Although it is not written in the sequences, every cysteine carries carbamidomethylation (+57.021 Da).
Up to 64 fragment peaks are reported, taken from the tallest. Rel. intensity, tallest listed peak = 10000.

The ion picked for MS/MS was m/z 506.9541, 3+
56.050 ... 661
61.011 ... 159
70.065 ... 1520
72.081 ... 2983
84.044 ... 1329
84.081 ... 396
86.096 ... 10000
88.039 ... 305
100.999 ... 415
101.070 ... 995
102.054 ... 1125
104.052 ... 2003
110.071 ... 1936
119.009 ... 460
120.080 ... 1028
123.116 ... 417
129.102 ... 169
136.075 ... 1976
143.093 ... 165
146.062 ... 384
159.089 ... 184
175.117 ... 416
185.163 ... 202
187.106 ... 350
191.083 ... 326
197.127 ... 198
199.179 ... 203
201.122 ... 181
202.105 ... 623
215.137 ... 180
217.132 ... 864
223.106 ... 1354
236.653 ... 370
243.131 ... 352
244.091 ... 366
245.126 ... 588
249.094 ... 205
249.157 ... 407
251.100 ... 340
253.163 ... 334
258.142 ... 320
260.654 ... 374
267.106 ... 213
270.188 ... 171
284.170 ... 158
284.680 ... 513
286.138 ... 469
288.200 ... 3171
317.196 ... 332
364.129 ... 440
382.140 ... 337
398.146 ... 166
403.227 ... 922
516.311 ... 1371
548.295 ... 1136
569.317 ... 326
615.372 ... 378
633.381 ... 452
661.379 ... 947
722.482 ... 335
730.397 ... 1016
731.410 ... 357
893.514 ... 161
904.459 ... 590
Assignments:
- immonium V, 72.081
- immonium Q-NH3, 84.044
- immonium L/I, 86.096
- immonium D, 88.039
- immonium Q, 101.070
- immonium M, 104.052
- immonium F, 120.080
- y1, 175.117
- int(QD), 244.091
- b2-NH3, 253.163
- b2, 270.188
- y2, 288.200
- y3, 403.227
- y4, 516.311
- b4, 548.295
- y5, 615.372
- a5, 633.381
- b5, 661.379
- y6, 730.397
- b7, 904.459
Putative peptide: IRFMLQDVLDLR, probability 0.50 or IRFMLQDVIDLR, probability 0.50
I/L variants: identical fragment masses.
Observed mass: 1517.840 Da

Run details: Material from Homo sapiens was analysed. The sample: strain: U2OS; material: cells; method: SILAC labelling, Q Exactive. The digestion used trypsin. Method used for fragmentation: HCD.